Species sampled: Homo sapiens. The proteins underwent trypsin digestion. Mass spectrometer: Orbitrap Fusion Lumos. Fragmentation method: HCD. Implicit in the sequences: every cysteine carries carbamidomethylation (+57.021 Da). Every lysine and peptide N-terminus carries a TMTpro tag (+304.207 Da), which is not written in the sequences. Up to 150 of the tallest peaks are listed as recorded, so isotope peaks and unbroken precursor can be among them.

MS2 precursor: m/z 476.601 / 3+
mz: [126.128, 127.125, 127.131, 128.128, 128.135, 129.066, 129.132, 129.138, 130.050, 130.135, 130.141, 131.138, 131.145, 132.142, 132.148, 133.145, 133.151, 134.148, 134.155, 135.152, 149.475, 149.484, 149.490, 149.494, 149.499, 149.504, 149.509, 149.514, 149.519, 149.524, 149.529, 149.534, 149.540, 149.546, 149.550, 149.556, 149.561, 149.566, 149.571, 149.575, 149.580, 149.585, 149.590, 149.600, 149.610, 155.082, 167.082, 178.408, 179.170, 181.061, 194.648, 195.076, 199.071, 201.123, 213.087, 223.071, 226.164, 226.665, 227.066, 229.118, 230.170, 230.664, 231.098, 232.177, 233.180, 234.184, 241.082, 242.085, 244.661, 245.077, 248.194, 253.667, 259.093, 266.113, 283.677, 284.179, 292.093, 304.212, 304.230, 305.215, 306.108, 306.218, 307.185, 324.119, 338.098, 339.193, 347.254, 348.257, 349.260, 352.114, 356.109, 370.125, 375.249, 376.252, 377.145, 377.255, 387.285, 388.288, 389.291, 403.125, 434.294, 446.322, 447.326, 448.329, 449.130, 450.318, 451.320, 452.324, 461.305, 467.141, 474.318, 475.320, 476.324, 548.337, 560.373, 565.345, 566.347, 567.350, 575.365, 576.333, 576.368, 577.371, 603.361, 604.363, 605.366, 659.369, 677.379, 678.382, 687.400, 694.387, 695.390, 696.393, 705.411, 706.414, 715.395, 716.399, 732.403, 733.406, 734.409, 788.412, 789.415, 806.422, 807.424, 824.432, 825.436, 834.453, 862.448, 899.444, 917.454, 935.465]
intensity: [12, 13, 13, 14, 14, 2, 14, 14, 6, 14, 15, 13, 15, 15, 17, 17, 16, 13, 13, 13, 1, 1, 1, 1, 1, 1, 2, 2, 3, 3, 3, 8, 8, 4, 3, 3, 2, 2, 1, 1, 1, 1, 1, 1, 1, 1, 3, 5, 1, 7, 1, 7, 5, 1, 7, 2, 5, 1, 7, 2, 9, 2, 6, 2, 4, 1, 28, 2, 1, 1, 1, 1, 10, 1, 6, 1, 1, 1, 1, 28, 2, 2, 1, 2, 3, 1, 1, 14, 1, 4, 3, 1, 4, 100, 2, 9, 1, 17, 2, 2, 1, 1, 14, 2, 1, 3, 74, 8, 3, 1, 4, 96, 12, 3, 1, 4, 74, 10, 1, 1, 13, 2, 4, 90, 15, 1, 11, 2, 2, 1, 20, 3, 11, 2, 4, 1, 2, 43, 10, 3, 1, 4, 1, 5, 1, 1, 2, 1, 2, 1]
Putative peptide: AVEEEDK
Conf.: 0.95
Formula: C49[13C]14H104N10[15N]4O22
Matched intensity: 74%
Protein: 26S proteasome non-ATPase regulatory subunit 14 (PSMD14, O00487)
Position in protein: 258-264
Taxon: Homo sapiens
Precursor neutral mass: 1426.781 Da
Stretches of unproven order: V2-E3
Identified fragments:
451.320	y1
226.164	y1(2+)
566.347	y2
283.677	y2(2+)
695.390	y3
824.432	y4
376.252	b1
604.363	b3
733.406	b4
862.448	b5
434.294	y1-NH3
548.337	y2-H2O
677.379	y3-H2O
339.193	y3-H2O(2+)
806.422	y4-H2O
935.465	y5-H2O
715.395	b4-H2O
348.257	a1
447.326	a2
576.368	a3
705.411	a4
834.453	a5
201.123	internal VE-CO
227.066	internal ED-H2O
229.118	internal VE
231.098	internal EE-CO
241.082	internal EE-H2O
245.077	internal ED
259.093	internal EE
305.215	intact tag
126.128	reporter
127.125	reporter
127.131	reporter
128.128	reporter
128.135	reporter
129.132	reporter
129.138	reporter
130.135	reporter
130.141	reporter
131.138	reporter
131.145	reporter
132.142	reporter
132.148	reporter
133.145	reporter
133.151	reporter
134.148	reporter
134.155	reporter
135.152	reporter
226.665	y1(2+)+i
242.085	internal EE-H2O+i
284.179	y2(2+)+i
306.218	intact tag+i
349.260	a1+i
377.255	b1+i
448.329	a2+i
452.324	y1+i
567.350	y2+i
577.371	a3+i
605.366	b3+i
678.382	y3-H2O+i
696.393	y3+i
706.414	a4+i
716.399	b4-H2O+i
734.409	b4+i
807.424	y4-H2O+i
825.436	y4+i